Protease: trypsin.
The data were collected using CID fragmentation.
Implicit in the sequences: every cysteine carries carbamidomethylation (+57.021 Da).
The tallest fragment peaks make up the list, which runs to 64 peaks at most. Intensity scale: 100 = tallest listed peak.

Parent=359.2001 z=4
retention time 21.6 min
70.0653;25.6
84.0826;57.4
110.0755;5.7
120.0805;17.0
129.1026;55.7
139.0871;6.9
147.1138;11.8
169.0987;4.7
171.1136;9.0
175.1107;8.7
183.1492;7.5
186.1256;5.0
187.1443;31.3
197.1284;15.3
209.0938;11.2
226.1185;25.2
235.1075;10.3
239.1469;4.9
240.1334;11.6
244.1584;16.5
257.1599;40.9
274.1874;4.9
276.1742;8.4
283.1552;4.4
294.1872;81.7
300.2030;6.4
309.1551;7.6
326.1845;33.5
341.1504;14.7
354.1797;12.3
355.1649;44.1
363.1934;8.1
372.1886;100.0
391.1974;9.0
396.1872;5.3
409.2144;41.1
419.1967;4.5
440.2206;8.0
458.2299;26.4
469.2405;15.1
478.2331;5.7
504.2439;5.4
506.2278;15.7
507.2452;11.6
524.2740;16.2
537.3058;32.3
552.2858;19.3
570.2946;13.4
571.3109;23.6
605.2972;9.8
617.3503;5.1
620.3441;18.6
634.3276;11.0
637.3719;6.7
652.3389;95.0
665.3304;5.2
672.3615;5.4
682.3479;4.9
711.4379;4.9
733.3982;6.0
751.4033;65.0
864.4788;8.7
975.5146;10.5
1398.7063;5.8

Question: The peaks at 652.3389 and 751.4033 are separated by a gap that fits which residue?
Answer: Peak-to-peak difference 99.0644; matches valine (V), residue mass 99.0684.

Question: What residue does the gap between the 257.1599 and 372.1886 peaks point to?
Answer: They sit 115.0287 apart, and that matches aspartate (D) (residue mass 115.0269).

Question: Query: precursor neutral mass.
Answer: A neutral mass of 1432.771 Da follows from (m/z − 1.00728) × 4.

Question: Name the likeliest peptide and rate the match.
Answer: KGADPTLVDKDFK (very high)

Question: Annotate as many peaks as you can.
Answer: [(372.1886, "b4"), (652.3389, "y5"), (294.1872, "y2"), (751.4033, "y6"), (84.0826, "Imm-K-NH3"), (129.1026, "y1-H2O"), (355.1649, "b4-NH3"), (409.2144, "y3"), (257.1599, "b3"), (537.3058, "y4"), (458.2299, "internal-VDKD"), (70.0653, "Imm-P"), (226.1185, "b5-H2O²⁺"), (552.2858, "b6-H2O"), (120.0805, "b3-H2O²⁺"), (506.2278, "internal-DKDF"), (469.2405, "b5"), (341.1504, "internal-GADP"), (570.2946, "b6"), (354.1797, "b4-H2O"), (147.1138, "y1"), (240.1334, "b3-NH3"), (634.3276, "y5-H2O"), (391.1974, "y3-H2O"), (864.4788, "y7"), (276.1742, "y2-H2O"), (733.3982, "y6-H2O"), (186.1256, "b2"), (239.1469, "b3-H2O"), (169.0987, "b2-NH3")]

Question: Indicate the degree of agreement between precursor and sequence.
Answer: Taking 359.1963 as the calculated m/z, the error equals +10.5 ppm.

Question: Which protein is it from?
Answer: Ankyrin repeat domain-containing protein 55 (ANKRD55, Q3KP44), residues 184 to 196.